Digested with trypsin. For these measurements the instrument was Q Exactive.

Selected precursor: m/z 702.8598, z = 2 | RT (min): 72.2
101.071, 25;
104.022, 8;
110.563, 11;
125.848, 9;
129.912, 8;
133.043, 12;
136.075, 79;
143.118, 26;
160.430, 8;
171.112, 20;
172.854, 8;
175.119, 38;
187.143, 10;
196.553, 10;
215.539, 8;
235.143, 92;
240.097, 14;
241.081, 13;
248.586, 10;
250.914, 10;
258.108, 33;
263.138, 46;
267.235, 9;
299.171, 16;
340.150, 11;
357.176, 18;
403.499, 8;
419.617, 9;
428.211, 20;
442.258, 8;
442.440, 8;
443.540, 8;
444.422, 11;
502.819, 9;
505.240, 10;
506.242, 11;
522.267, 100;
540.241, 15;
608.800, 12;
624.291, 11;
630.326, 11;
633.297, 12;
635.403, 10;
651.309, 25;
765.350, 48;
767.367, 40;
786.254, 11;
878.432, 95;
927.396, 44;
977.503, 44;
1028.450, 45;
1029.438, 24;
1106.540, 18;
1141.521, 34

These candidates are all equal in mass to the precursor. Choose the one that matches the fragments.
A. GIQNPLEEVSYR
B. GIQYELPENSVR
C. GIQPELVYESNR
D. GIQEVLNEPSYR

D, namely GIQEVLNEPSYR. A count of matched b and y ions gives 4 for A, 4 for B, 6 for C and 10 for D.

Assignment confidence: near certain, 99%
Annotation:
ion	m/z
y1+ +R	175.119
y4+ +PSY	522.267
y5+ +E	651.309
y6+ +N	765.350
y7+ +L	878.432
y8+ +V	977.503
y9+ +E	1106.540
b2+ +GI	171.112
b3+ +Q	299.171
b4+ +E	428.211
y4-NH3+	505.240
y5-H2O+	633.297
y10-H2O++	608.800
a2+	143.118
internal QE-H2O	240.097
internal QE	258.108
internal QEV	357.176
imm. Q	101.071
imm. Y	136.075